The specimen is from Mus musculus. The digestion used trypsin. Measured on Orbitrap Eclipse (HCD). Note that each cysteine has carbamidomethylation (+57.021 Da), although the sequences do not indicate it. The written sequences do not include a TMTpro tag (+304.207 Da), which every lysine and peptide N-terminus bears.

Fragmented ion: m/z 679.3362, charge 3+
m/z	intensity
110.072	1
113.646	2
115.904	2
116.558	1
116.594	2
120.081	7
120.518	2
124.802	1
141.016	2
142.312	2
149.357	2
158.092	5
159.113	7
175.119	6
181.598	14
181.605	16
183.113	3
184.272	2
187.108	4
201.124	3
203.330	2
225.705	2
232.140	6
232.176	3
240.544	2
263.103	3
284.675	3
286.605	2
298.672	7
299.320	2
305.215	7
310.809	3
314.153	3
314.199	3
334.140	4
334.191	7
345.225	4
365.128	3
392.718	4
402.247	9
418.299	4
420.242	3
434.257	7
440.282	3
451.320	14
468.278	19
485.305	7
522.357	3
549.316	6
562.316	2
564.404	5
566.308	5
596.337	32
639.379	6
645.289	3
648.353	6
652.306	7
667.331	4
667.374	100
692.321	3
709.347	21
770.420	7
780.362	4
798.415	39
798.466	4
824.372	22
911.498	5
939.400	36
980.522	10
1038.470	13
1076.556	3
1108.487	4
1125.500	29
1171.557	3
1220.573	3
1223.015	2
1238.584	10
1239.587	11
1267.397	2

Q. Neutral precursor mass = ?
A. The value is 2034.987 Da, the product of (m/z − 1.00728) and 3.

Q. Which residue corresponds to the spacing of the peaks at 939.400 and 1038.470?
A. A difference of 99.070 is observed; it matches valine (V), residue mass 99.068.

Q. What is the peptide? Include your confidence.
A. {"YQAMLSVDDCFGLGR": 0.99}

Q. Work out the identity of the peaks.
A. 175.12 y_1+ | 232.14 y_2+ | 345.23 y_3+ | 402.25 y_4+ | 549.32 y_5+ | 709.35 y_6+ | 824.37 y_7+ | 939.40 y_8+ | 1038.47 y_9+ | 1125.50 y_10+ | 1238.58 y_11+ | 468.28 b_1+ | 596.34 b_2+ | 667.37 b_3+ | 798.42 b_4+ | 911.50 b_5+ | 158.09 y_1-NH3+ | 692.32 y_6-NH3+ | 1220.57 y_11-H2O+ | 980.52 b_6-H2O+ | 440.28 a_1+ | 639.38 a_3+ | 770.42 a_4+ | 159.11 internal SV-CO | 183.11 internal LS-H2O | 187.11 internal SV | 201.12 internal LS | 365.13 internal CFG | 120.08 F immonium | 305.22 whole tag | 1239.59 y_11+ 13C

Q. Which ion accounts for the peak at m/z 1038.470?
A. That peak, m/z 1038.470, is y_9+: the last 9 residues (VDDCFGLGR), charge 1+.

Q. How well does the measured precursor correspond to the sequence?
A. From the calculated m/z, 679.3349, an error of +2.0 ppm follows.